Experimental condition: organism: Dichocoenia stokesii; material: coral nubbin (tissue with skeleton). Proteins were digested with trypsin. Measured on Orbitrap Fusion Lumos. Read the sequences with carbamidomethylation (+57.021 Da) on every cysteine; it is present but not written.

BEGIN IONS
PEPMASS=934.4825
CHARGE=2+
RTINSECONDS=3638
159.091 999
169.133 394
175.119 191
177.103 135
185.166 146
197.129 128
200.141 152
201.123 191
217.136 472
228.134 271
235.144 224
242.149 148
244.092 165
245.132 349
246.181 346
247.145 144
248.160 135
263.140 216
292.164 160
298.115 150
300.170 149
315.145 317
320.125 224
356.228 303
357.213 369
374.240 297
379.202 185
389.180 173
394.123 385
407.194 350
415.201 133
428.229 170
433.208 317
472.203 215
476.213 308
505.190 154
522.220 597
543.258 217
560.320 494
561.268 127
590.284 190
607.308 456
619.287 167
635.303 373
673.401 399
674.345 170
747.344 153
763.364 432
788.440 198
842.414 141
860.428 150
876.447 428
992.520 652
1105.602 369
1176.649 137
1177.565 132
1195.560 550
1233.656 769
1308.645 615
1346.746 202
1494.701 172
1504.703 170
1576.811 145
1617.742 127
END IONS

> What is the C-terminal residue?
The residue is lysine (K).

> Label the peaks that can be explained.
- 159.091: imm(W)
- 200.141: internal QV-CO
- 228.134: internal QV
- 242.149: internal IGA
- 246.181: y2
- 292.164: b2
- 300.170: internal LW
- 315.145: internal WQ
- 320.125: internal GFD
- 356.228: y3-H2O
- 357.213: y3-NH3
- 374.240: y3
- 379.202: a3
- 389.180: b3-H2O
- 394.123: internal YDD
- 407.194: b3
- 428.229: internal LWQ
- 433.208: internal IGFD
- 505.190: b4-NH3
- 522.220: b4
- 543.258: internal DLWQ
- 560.320: y4
- 607.308: a5
- 635.303: b5
- 673.401: y5
- 763.364: b7
- 788.440: y6
- 876.447: b8
- 992.520: y8
- 1105.602: y9
- 1176.649: y10
- 1177.565: b11-H2O
- 1195.560: b11
- 1233.656: y11
- 1308.645: b12
- 1346.746: y12
- 1576.811: y14

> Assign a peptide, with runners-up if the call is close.
KYDDIGAIGFDLWQVK [near certain]

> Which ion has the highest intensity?
The ion observed at m/z 159.091 is imm(W). It represents the immonium ion of tryptophan.